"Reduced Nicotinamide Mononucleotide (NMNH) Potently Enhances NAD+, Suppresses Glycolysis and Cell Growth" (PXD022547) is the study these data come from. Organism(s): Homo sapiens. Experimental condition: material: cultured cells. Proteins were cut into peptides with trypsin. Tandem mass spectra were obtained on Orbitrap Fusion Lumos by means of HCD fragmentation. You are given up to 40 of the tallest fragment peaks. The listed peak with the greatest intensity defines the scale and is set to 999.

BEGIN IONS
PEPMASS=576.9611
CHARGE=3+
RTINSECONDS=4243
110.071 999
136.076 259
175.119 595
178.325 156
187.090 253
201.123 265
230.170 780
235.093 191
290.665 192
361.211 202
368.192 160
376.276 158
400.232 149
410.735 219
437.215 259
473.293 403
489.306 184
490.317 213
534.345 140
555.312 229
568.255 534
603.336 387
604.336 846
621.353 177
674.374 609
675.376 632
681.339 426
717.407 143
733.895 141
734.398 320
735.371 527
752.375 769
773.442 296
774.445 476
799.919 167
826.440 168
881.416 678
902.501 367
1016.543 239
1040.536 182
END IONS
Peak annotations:
175.119 → y1
437.215 → y3
568.255 → y4
681.339 → y5
752.375 → y6
881.416 → y7
733.895 → y10++
735.371 → b4
368.192 → b4++
235.093 → a2
604.336 → int MK(tmt)D
230.170 → tag ion
Peptide candidates:
1. MMK(tmt)DLEALMFDR [firm, 99%]
PTMs: a TMT 6/10/11-plex tag on K3
Elemental formula: C72[13C]4H126N17[15N]O21S3
Monoisotopic mass: 1727.8612 Da
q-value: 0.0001
From protein: Phosphoglucomutase-1 (PGM1, P36871)
Protein's organism: Homo sapiens